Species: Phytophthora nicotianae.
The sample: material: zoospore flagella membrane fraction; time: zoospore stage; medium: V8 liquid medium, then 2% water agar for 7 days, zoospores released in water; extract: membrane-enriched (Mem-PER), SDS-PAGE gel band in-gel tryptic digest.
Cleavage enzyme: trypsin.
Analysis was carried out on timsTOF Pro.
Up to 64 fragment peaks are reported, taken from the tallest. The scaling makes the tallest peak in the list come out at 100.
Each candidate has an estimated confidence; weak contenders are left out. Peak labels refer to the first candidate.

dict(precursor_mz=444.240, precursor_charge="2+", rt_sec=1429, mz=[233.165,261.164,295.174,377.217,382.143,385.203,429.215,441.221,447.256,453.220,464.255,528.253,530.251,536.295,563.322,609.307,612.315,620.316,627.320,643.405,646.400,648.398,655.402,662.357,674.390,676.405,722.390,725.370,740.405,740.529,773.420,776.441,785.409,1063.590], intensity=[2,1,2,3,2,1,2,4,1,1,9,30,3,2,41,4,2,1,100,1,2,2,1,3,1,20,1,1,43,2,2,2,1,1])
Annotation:
y3 +M[Oxidation]FK	441.221
y4 +S	528.253
y5 +V	627.320
y6 +L	740.405
b2 +FL	261.164
b4 +VS	447.256
y4-CH4SO	464.255
y5-CH4SO	563.322
y5-H2O	609.307
y6-CH4SO	676.405
y6-H2O	722.390
a2	233.165
internal-SM[Oxidation]F	382.143
Best hit: FLVSM[Oxidation]FK - very strong, 99%
Modified residues: oxidation on M5
Intensity explained: 88%
Cleavages seen: 4 of 6
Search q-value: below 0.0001
From protein: D-threonine aldolase (AM587_10010820, W2G5I8)
Position in protein: 132-138
Measured neutral mass: 886.465 Da